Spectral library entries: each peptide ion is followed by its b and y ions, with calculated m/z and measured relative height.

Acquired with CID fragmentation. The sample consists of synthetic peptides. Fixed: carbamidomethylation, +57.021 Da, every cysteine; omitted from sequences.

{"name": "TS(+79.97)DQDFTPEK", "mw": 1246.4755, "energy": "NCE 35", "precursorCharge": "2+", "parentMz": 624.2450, "data": [[269.053,3,"b2"],[276.155,3,"y2"],[373.208,100,"y3"],[384.080,1,"b3"],[432.709,2,"y7++"],[474.256,62,"y4"],[490.222,2,"y8++"],[512.139,8,"b4"],[736.351,21,"y6"],[774.234,11,"b6"],[864.410,10,"y7"],[875.282,13,"b7"],[979.437,8,"y8"],[1101.377,4,"b9"]]}

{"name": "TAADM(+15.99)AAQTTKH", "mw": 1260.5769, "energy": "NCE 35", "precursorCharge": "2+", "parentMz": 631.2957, "data": [[244.129,4,"b3"],[284.172,11,"y2"],[359.156,14,"b4"],[385.219,5,"y3"],[452.221,19,"y8++"],[486.267,40,"y4"],[506.192,4,"b5"],[509.735,14,"y9++"],[545.253,88,"y10++"],[553.761,19,"b11++"],[577.229,27,"b6"],[580.772,26,"y11++"],[614.326,100,"y5"],[648.266,10,"b7"],[685.363,32,"y6"],[756.400,36,"y7"],[776.324,15,"b8"],[877.372,13,"b9"],[903.435,30,"y8"],[978.420,18,"b10"],[1018.462,11,"y9"],[1089.499,8,"y10"],[1106.515,30,"b11"]]}

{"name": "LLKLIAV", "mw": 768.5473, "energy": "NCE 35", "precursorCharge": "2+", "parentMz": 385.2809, "data": [[118.086,12,"y1"],[189.123,19,"y2"],[227.175,35,"b2"],[302.207,2,"y3"],[326.741,16,"b6++"],[355.270,4,"b3"],[415.292,3,"y4"],[468.354,4,"b4"],[543.386,100,"y5"],[581.438,29,"b5"],[652.476,74,"b6"],[656.471,12,"y6"]]}